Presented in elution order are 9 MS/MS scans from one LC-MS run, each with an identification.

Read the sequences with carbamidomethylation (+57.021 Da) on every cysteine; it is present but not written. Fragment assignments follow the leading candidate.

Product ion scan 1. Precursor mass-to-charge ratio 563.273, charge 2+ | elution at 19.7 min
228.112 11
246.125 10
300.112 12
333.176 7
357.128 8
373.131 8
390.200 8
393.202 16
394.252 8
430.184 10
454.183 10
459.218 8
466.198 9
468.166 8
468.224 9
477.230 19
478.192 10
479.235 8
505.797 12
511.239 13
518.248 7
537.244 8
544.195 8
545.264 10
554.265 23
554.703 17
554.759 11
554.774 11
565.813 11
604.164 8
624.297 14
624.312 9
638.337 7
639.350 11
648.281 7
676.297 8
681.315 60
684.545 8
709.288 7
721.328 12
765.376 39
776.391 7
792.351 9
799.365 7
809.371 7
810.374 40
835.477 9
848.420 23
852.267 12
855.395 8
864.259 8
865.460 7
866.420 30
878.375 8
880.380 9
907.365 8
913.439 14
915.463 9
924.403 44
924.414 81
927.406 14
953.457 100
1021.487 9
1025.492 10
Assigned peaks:
468.224: y8-H2O 2+
477.230: y8 2+
554.265: prec-H2O 2+
554.759: prec-NH3 2+
765.376: y6
848.420: y7-H2O
866.420: y7
953.457: y8
Top candidate: TASTENEFVK
Certainty: good
Probably co-isolated: SLNEGFSGGEK, 2+, precursor 562.76. Ions: y3 333.176, y4 390.200, y6 624.297, y7 681.315, b8 792.351, y9 924.403

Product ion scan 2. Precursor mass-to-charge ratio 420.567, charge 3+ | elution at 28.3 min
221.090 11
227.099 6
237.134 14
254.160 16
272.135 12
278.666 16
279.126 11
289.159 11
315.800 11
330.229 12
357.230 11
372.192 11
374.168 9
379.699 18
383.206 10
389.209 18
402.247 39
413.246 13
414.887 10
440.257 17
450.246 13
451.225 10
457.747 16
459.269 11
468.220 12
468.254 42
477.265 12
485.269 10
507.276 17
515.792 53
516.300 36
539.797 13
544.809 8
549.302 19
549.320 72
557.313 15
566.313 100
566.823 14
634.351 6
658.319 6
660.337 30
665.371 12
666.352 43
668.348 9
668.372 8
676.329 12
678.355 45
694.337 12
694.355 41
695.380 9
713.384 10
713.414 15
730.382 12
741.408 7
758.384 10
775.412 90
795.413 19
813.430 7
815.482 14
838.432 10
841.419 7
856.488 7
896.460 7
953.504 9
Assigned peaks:
254.160: internal RP
272.135: y2-NH3
289.159: y2
374.168: internal PEF
379.699: y6-NH3 2+
383.206: internal RPE
402.247: y3
414.887: prec-NH3 3+
457.747: y7-NH3 2+
468.254: b4-NH3
477.265: b8-H2O 2+
507.276: y8-NH3 2+
515.792: y8 2+
549.320: y4
557.313: y9-H2O 2+
566.313: y9 2+
660.337: y5-H2O
678.355: y5
694.355: b6-NH3
758.384: y6-NH3
775.412: y6
841.419: b7-NH3
953.504: b8-H2O
Top candidate: QTVRPEFINR
Certainty: firm

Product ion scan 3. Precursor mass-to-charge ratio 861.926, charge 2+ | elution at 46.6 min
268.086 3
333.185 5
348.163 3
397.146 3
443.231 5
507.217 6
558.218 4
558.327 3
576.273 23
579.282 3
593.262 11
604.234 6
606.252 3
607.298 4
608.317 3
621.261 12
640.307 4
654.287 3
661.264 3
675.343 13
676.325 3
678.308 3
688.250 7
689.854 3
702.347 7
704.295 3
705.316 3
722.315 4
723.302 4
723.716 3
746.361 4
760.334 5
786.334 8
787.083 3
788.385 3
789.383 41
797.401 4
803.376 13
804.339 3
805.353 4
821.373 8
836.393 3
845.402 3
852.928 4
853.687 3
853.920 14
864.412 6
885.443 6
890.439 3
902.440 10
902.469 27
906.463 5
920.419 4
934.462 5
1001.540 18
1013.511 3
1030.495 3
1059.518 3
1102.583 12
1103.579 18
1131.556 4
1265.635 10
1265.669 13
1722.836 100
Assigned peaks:
333.185: y3
443.231: y4-H2O
507.217: internal TNQY
576.273: y5
593.262: a5
604.234: b5-NH3
621.261: b5
675.343: y6
704.295: b6-H2O
722.315: b6
789.383: y7
803.376: b7-H2O
804.339: b7-NH3
821.373: b7
852.928: prec-H2O 2+
885.443: y8-NH3
902.469: y8
906.463: a8
934.462: b8
1001.540: y9
1030.495: b9-H2O
1102.583: y10
1265.635: y11
1722.836: prec
Top candidate: NTNQYTVLNVDQASR
Certainty: firm

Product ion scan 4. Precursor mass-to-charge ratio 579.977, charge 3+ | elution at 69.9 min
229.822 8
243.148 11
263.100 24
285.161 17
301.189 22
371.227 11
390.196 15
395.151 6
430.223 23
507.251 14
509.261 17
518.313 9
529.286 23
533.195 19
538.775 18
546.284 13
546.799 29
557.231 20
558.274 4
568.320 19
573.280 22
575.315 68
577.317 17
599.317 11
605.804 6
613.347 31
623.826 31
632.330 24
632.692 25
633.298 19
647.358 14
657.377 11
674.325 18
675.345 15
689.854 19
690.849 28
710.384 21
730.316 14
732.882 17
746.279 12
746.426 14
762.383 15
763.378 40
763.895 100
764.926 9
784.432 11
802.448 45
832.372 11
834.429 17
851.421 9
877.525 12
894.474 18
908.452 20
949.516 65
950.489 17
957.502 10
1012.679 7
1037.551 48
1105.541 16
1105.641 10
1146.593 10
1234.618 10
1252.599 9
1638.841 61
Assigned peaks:
390.196: y3
509.261: y13 3+
575.315: y10 2+
623.826: y11-NH3 2+
632.330: y5
689.854: y12 2+
763.378: y13 2+
784.432: y7-H2O
802.448: y7
949.516: y8
1638.841: y14
Top candidate: VLFDNISFGINKDQK
Certainty: firm

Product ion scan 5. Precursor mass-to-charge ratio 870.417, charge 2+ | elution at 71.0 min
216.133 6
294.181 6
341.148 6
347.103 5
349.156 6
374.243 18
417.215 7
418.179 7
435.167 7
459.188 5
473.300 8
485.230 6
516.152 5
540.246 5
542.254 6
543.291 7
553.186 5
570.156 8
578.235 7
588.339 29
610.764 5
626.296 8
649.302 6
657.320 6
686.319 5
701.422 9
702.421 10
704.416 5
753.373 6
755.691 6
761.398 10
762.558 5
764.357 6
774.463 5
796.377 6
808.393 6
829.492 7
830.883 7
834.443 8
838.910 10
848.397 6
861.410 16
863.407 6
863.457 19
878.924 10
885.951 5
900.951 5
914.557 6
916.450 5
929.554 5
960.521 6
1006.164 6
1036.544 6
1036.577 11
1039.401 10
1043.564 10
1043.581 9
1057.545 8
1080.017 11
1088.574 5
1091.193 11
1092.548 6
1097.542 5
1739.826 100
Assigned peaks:
374.243: y3
473.300: y4
588.339: y5
701.422: y6
753.373: y13 2+
861.410: prec-H2O 2+
1039.401: b9
1043.581: y9
1739.826: prec
Top candidate: M(ox)SEADFDQVIDVNLK
Certainty: good

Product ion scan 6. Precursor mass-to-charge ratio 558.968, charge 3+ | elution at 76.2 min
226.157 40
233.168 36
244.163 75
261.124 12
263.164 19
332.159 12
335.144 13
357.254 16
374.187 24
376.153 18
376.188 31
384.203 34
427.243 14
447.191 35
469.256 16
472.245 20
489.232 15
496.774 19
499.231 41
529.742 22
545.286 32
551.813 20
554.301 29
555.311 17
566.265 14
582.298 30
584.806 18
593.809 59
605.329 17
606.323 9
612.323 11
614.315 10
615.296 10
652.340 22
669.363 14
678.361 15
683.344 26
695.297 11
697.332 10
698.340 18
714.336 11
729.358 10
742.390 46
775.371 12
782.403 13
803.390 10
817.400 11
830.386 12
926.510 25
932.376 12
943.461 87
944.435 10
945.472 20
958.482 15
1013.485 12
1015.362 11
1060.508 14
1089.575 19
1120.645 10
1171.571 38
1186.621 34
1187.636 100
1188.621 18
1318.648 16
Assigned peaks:
233.168: a2
244.163: y2
332.159: internal PYA
376.153: internal DPY
376.188: internal FLD
384.203: internal HFV
469.256: internal AIHF
489.232: internal LDPY
499.231: internal HFVD
545.286: y9 2+
582.298: internal PYAIH
584.806: y10-H2O 2+
593.809: y10 2+
605.329: y5
742.390: y6
926.510: y8
1089.575: y9
1186.621: y10
Top candidate: LFLDPYAIHFVDPK
Certainty: good

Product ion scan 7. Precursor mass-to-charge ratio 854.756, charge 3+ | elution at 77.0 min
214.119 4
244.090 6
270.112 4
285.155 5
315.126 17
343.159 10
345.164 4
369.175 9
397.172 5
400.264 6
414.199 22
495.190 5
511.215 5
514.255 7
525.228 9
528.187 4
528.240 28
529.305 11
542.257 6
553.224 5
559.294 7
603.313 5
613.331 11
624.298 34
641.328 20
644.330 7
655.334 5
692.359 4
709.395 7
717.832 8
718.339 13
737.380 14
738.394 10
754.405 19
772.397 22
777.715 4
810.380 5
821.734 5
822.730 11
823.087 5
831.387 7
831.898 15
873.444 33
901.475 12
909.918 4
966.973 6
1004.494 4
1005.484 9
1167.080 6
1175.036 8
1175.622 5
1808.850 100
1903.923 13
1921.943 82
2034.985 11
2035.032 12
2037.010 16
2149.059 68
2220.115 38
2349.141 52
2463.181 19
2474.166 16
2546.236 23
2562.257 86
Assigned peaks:
214.119: b2
343.159: b3
397.172: b4-NH3
400.264: y3
414.199: b4
511.215: b5-NH3
528.240: b5
529.305: y4
559.294: y10 2+
613.331: a6
624.298: b6-NH3
641.328: b6
644.330: y5
717.832: y13 2+
718.339: y13 2+ iso1
737.380: b7-NH3
754.405: b7
772.397: y7
821.734: y22 3+
831.387: y15 2+
873.444: y8
901.475: b8
1004.494: y9
1808.850: y16
1903.923: y17-H2O
1921.943: y17
2035.032: y18
2149.059: y19
2220.115: y20
2349.141: y21
2463.181: y22
2562.257: prec
Top candidate: VNEANLIFNIDSDLMTGADEPKR
Certainty: firm

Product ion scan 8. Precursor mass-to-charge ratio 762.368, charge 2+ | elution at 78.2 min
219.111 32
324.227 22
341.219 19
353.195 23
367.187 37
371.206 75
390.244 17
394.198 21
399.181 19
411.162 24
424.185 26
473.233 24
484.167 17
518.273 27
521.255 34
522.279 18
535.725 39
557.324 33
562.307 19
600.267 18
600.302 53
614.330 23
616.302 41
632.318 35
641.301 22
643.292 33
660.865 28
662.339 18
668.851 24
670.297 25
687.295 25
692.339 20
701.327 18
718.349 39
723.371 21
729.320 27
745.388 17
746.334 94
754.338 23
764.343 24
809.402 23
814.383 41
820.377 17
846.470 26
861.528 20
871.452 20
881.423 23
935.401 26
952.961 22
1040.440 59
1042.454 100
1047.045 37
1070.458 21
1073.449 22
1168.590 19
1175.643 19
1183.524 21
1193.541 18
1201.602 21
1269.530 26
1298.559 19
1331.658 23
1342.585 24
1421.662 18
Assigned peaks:
353.195: b3-H2O
371.206: b3
518.273: b8-H2O 2+
670.297: y10 2+
701.327: b11-NH3 2+
729.320: y6-NH3
746.334: y6
1040.440: y8
1168.590: b9
1331.658: b10
Top candidate: LAWIYMFKDYSS
Certainty: firm

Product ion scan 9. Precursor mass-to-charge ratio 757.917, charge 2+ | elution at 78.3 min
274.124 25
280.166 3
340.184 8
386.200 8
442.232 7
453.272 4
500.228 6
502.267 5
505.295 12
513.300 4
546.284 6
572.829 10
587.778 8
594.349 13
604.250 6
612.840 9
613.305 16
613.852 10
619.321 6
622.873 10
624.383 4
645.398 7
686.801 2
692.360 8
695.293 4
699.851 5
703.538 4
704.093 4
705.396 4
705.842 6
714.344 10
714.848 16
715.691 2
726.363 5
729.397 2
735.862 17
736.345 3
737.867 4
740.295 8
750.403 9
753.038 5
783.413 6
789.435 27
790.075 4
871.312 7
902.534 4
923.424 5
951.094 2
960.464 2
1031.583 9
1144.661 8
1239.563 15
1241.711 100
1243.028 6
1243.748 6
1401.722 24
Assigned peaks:
274.124: b2
453.272: internal PLEI
505.295: y5
572.829: y11 2+
612.840: y12-NH3 2+
613.305: b5
692.360: y13-H2O 2+
789.435: y8
902.534: y9
1031.583: y10
1144.661: y11
1241.711: y12
1401.722: y13
Top candidate: ICPLEIAVNTISGK
Certainty: firm

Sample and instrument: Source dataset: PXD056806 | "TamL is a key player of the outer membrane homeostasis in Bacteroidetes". organism=Flavobacterium johnsoniae. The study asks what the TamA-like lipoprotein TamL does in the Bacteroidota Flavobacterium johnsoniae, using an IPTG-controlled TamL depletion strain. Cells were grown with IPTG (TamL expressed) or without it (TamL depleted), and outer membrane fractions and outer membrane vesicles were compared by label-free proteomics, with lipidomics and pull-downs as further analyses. Conditions of this sample: medium: CYE medium. Digestion of the proteins employed trypsin. Spectrometer: timsTOF Pro.